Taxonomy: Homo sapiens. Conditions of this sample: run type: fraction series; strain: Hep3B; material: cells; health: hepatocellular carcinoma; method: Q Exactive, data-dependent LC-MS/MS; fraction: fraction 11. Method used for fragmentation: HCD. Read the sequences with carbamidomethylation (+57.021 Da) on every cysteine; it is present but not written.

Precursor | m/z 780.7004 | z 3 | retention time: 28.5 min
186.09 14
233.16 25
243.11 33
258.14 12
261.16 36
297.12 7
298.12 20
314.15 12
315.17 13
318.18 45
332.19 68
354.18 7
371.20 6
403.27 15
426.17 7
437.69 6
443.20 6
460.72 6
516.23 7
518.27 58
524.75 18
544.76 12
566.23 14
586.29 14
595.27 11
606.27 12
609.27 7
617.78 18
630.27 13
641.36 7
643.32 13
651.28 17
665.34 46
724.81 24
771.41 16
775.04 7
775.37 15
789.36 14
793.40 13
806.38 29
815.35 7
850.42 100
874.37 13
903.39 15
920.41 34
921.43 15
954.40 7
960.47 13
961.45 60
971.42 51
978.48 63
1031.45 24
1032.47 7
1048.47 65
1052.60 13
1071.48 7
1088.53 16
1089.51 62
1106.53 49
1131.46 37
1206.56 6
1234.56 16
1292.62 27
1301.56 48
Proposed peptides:
* KNQSQGYNQWQQGQFWGQK: 99%
Molecular formula: C104H146N32O31; Calculated mass: 2339.0832 Da; Precursor error: -1.6 ppm; From protein: Heterogeneous nuclear ribonucleoprotein U (HNRNPU, Q00839); Observed mass: 2339.079 Da; Order not fixed by the main ion series: K1-Q3, S4-Q5, G17-K19
Annotated peaks:
| m/z | ion |
|---|---|
| 186.09 | int(QG) |
| 243.11 | int(NQ) |
| 258.14 | y2-17 |
| 314.15 | int(QQG) |
| 315.17 | y3-17 |
| 332.19 | y3 |
| 354.18 | b3-17 |
| 371.20 | b3 |
| 460.72 | b8^2+ |
| 516.23 | b9-17^2+ |
| 518.27 | y4 |
| 524.75 | b9^2+ |
| 586.29 | b5 |
| 609.27 | b10-17^2+ |
| 617.78 | b10^2+ |
| 643.32 | b6 |
| 665.34 | y5 |
| 775.04 | parent-17^3+ |
| 775.37 | parent-17^3+ 13C |
| 789.36 | b7-17 |
| 793.40 | y6 |
| 806.38 | b7 |
| 850.42 | y7 |
| 903.39 | b8-17 |
| 920.41 | b8 |
| 961.45 | y8-17 |
| 978.48 | y8 |
| 1031.45 | b9-17 |
| 1048.47 | b9 |
| 1089.51 | y9-17 |
| 1106.53 | y9 |
| 1206.56 | a10 |
| 1234.56 | b10 |
| 1292.62 | y10 |